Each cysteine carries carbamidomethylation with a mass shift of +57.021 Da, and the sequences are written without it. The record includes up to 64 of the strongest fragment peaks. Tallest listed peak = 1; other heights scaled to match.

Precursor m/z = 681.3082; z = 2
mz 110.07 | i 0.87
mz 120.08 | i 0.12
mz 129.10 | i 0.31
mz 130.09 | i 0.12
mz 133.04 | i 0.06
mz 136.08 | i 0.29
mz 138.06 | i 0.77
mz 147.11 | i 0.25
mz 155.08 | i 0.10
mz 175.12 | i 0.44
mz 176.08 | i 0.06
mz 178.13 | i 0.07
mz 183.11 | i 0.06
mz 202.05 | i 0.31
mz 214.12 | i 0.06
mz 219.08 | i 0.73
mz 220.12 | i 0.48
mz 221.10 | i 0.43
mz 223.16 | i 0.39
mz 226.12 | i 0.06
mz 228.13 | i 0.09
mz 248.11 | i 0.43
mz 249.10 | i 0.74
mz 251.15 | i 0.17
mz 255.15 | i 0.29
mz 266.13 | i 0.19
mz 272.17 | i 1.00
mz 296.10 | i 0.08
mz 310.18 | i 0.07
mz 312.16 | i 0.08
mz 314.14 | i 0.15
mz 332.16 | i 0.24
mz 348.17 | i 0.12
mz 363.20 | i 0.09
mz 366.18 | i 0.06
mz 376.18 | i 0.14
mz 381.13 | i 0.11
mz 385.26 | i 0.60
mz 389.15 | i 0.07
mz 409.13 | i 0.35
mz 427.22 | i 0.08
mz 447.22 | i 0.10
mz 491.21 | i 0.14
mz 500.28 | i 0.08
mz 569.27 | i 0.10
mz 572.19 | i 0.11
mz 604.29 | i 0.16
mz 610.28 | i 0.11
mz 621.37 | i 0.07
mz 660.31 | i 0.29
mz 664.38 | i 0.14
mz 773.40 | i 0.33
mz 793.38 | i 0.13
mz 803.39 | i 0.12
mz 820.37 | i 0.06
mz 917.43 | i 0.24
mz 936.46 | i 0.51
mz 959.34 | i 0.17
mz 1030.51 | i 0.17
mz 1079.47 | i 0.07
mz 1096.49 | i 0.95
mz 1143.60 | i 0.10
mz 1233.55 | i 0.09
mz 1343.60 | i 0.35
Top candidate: QHCYLCDLPR, 99%
Mods: only the fixed ones | Elemental formula: C57H88N18O17S2 | Calculated monoisotopic mass: 1360.6016 Da | Matched intensity: 50% | Cleavages seen: 9 of 9 | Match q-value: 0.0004 | Order not shown by the fragments: none
Assigned peaks: 110.07 -> immonium H | 133.04 -> immonium C(cam) | 136.08 -> immonium Y | 175.12 -> y1 | 248.11 -> b2-H2O | 249.10 -> b2-NH3 | 255.15 -> y2-NH3 | 266.13 -> b2 | 272.17 -> y2 | 385.26 -> y3 | 389.15 -> internal-LCD | 409.13 -> b3-NH3 | 500.28 -> y4 | 572.19 -> b4-NH3 | 660.31 -> y5 | 773.40 -> y6 | 936.46 -> y7 | 959.34 -> b7-H2O | 1079.47 -> y8-NH3 | 1096.49 -> y8 | 1233.55 -> y9

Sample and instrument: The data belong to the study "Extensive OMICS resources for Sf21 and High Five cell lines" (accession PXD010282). The study covers Spodoptera frugiperda and Trichoplusia ni. Sample details: strain: Sf21; material: cells; extract: tryptic peptides, high pH reversed-phase prefractionated; method: MaxQuant Andromeda peak list, HCD FTMS. Peptides were generated by digestion with trypsin. Where isotope peaks gave a fragment's charge, it was converted to its singly charged m/z.